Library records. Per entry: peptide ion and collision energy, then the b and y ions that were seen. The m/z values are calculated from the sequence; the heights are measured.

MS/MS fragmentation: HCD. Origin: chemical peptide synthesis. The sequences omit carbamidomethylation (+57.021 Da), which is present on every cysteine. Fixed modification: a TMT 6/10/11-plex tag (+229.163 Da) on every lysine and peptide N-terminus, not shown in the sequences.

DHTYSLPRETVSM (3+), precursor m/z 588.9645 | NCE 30
150.0583 98 y1
237.0903 100 y2
241.6317 24 b2²⁺
292.1555 48 b3²⁺
345.1971 35 b1
373.6872 17 b4²⁺
410.2051 2 y7²⁺
417.2032 38 b5²⁺
473.7452 4 b6²⁺
482.2561 56 b2
510.2632 4 y9²⁺
583.3038 33 b3
600.3221 7 b8²⁺
664.8434 10 b9²⁺
715.3673 71 b10²⁺
746.3671 4 b4
764.9015 74 b11²⁺
808.4175 45 b12²⁺
819.4029 75 y7
833.3991 14 b5
932.4870 8 y8
946.4832 9 b6
1019.5190 43 y9
1182.5823 12 y10

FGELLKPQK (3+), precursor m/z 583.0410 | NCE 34
301.1972 3 y3²⁺
376.2757 10 y1
377.2386 9 b1
434.2601 3 b2
479.8261 16 y4²⁺
504.3343 2 y2
536.3682 8 y5²⁺
563.3027 16 b3
573.8680 100 b6²⁺
592.9102 16 y6²⁺
601.3871 78 y3
657.4315 4 y7²⁺
676.3867 8 b4
685.9422 24 y8²⁺
789.4708 8 b5
958.6450 2 y4

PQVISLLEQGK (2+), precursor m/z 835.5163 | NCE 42
327.2230 3 b1
376.2757 27 y1
433.2972 40 y2
455.2816 100 b2
554.3500 77 b3
561.3558 31 y3
667.4340 40 b4
690.3984 22 y4
754.4661 41 b5
803.4824 15 y5
867.5501 17 b6
916.5665 7 y6
980.6342 10 b7
1003.5985 16 y7
1109.6768 6 b8
1116.6826 9 y8
1215.7510 3 y9
1237.7354 2 b9

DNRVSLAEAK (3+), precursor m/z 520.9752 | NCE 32
224.1601 1 y2²⁺
308.1742 14 b3²⁺
345.1971 51 b1
357.7084 4 b4²⁺
376.2757 16 y1
401.2245 9 b5²⁺
447.3128 34 y2
457.7665 9 b6²⁺
459.2401 2 b2
493.2850 12 b7²⁺
551.8427 2 y8²⁺
557.8063 26 b8²⁺
576.3555 28 y3
593.3249 7 b9²⁺
608.8642 100 y9²⁺
647.3926 29 y4
760.4766 6 y5
847.5087 9 y6
946.5771 4 y7
1114.6053 2 b8
1185.6425 1 b9

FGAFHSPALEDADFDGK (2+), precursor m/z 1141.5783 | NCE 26
376.2757 9 y1
377.2386 9 b1
433.2972 100 y2
434.2601 5 b2
505.2972 30 b3
548.3242 10 y3
652.3656 42 b4
695.3926 41 y4
703.8537 2 y11²⁺
789.4245 55 b5
794.3857 1 b13²⁺
810.4195 8 y5
815.8992 3 y13²⁺
876.4565 61 b6
881.4566 40 y6
889.4333 2 y14²⁺
925.4333 2 b15²⁺
953.4626 6 y16²⁺
973.5093 2 b7
996.4836 14 y7
1044.5464 8 b8
1125.5261 11 y8
1157.6305 7 b9
1238.6102 9 y9
1286.6731 8 b10
1309.6473 6 y10
1401.7001 23 b11
1406.7001 66 y11
1472.7372 3 b12
1493.7322 31 y12
1587.7640 17 b13
1630.7910 13 y13
1734.8325 1 b14
1777.8595 5 y14
1848.8966 2 y15
1849.8595 21 b15
1905.9180 3 y16
1906.8809 3 b16

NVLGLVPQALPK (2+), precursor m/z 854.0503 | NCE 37
344.2131 22 b1
376.2757 7 y1
443.2816 27 b2
473.3285 100 y2
556.3656 20 b3
586.4125 11 y3
613.3871 35 b4
657.4497 8 y4
726.4711 60 b5
785.5082 2 y5
825.5396 55 b6
882.5610 46 y6
981.6295 5 y7
1050.6509 3 b8
1094.7135 1 y8
1121.6880 4 b9
1151.7350 4 y9
1234.7721 4 b10
1264.8190 2 y10

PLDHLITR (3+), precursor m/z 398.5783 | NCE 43
175.1190 59 y1
276.1666 24 y2
320.2005 2 y5²⁺
327.2230 4 b1
346.7001 9 b4²⁺
440.3070 24 b2
502.3347 30 y4
555.3340 100 b3
639.3937 6 y5
692.3929 4 b4
754.4206 2 y6

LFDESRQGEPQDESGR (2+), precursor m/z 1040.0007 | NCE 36
175.1190 39 y1
232.1404 7 y2
319.1725 40 y3
343.2543 22 b1
448.2150 100 y4
490.3227 6 b2
563.2420 11 y5
605.3496 60 b3
646.3276 9 b9²⁺
673.3082 17 y12²⁺
734.3922 24 b4
737.8295 66 y13²⁺
788.3533 85 y7
795.3430 5 y14²⁺
816.3968 27 b12²⁺
821.4243 4 b5
924.4341 8 b14²⁺
952.9448 10 b15²⁺
974.4174 11 y9
977.5254 19 b6
1102.4760 11 y10
1162.6053 6 b8
1291.6479 43 b9
1474.6517 11 y13
1631.7863 32 b12
1904.8823 8 b15